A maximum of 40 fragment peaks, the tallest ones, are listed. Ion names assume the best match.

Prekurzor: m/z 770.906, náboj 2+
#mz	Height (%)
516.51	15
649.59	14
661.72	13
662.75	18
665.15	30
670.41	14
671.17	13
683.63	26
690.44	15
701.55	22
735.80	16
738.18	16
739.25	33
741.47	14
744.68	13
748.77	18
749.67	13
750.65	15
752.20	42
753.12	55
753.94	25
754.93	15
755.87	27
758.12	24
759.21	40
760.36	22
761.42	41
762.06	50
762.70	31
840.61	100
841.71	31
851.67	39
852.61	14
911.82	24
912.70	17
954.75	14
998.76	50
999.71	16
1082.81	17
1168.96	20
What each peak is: 516.51 [y_5] | 683.63 [b_8-H2O] | 701.55 [b_8] | 762.06 [precursor-H2O^2+] | 840.61 [y_8] | 841.71 [y_8 13C] | 911.82 [y_9] | 912.70 [y_9 13C] | 998.76 [y_10] | 999.71 [y_10 13C] | 1082.81 [b_12] | 1168.96 [y_12]
Best match: TDGVGLSAPQVGVNAR 0.90
Modified residues: none | Monoisotopic mass: 1539.8005 Da | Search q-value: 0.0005 | Neutral mass: 1539.797 Da | Order not shown by the fragments: T1-V4, G5-L6, P9-V11, V13-R16

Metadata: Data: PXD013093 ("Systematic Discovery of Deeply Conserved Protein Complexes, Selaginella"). The biological source of the sample is Selaginella moellendorffii. Recorded for this sample: run type: fraction series; material: green tissue; extract: native protein extract, size exclusion chromatography; fraction: SEC fraction 23. Proteolysis: trypsin. Acquisition instrument: Orbitrap Fusion Lumos. Low-resolution MS/MS; allow 0.5 m/z on fragment masses.